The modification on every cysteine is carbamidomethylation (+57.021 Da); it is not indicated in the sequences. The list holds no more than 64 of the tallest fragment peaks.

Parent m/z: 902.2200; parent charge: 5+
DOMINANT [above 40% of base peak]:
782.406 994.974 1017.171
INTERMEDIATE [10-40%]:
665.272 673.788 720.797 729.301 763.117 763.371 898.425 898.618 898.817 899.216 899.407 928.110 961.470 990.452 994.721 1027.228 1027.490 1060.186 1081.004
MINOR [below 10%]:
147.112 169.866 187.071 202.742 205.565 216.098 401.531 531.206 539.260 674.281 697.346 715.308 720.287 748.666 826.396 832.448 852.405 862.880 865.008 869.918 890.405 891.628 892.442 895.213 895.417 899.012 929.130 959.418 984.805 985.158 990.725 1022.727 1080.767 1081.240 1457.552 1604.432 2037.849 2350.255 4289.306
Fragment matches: y11++ = 697.346, y14++ +HAH = 869.918, y17++ +MIA = 1027.490, y22+++ = 890.405, y23+++ +L = 928.110, y25+++ +AV = 984.805, y26+++ +P = 1017.171, b2 +AD = 187.071, b5 +SQE = 531.206, b12++ = 665.272, b13++ +Q = 729.301, b16++ +PAV = 862.880, b13-H2O++ = 720.287, prec-H2O^5 = 898.425, prec-NH3^5 = 898.618, prec-NH3^5 isotope = 898.817, prec-NH3^5 2nd isotope = 899.012, prec-NH3^5 3rd isotope = 899.216
Interpretation: ADSQEPSHFDSQQPAVLEEEEVMIAHAHPQEVYNEYVPR isolated at M+1
Posterior probability: 0.90
PTMs: none
Calculated mass: 4505.0506 Da
Explained intensity: 43%
Source protein: Zinc transporter ZIP6 (SLC39A6, Q13433)
Organism: Homo sapiens

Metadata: The sample was sourced from Homo sapiens. Proteins were proteolysed with trypsin. Method used for fragmentation: HCD.